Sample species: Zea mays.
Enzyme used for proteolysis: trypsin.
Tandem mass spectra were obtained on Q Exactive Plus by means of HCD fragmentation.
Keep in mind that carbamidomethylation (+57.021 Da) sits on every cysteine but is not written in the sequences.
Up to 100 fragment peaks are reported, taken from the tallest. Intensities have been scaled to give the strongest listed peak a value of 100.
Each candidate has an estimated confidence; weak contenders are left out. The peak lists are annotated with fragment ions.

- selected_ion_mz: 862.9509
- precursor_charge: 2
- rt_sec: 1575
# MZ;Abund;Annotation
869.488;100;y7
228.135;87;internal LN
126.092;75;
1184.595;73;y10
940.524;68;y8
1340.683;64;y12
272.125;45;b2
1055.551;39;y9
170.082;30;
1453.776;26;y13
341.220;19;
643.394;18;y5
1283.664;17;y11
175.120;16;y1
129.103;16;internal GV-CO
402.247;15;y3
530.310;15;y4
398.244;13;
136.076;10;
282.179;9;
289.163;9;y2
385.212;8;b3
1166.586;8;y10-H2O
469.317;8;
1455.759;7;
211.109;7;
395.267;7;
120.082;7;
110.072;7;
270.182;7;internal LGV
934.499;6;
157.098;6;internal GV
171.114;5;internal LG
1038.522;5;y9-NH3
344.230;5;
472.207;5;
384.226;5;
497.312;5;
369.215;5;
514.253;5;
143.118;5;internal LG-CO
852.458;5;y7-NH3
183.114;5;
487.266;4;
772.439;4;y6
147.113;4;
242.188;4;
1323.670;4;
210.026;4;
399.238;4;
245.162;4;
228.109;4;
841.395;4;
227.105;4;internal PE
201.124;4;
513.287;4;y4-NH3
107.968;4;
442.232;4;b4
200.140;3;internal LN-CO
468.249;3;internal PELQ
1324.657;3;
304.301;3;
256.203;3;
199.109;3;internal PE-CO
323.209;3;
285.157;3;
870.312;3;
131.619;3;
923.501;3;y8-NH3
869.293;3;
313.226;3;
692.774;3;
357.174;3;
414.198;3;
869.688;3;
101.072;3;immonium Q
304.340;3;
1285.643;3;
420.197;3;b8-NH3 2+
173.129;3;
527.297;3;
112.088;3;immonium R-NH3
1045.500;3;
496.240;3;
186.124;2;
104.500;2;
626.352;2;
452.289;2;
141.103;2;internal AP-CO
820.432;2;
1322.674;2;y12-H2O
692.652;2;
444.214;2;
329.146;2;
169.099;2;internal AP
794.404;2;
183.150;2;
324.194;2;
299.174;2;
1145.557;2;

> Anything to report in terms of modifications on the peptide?
Yes - malonylation on K2.

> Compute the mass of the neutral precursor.
Mass (neutral) 1723.887 Da, computed as (m/z − 1.00728) × 2.

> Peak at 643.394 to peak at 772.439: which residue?
The spacing of 129.045 matches glutamate (E), whose residue mass is 129.043.

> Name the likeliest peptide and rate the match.
GK[Malonyl]LGVEDAPELQLNR
Confidence: 0.99

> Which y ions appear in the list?
y1, y2, y3, y4, y5, y6, y7, y8, y9, y10, y11, y12 and y13.

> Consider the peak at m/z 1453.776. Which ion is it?
For m/z 1453.776, the assignment is y13: the last 13 residues (LGVEDAPELQLNR), charge 1+.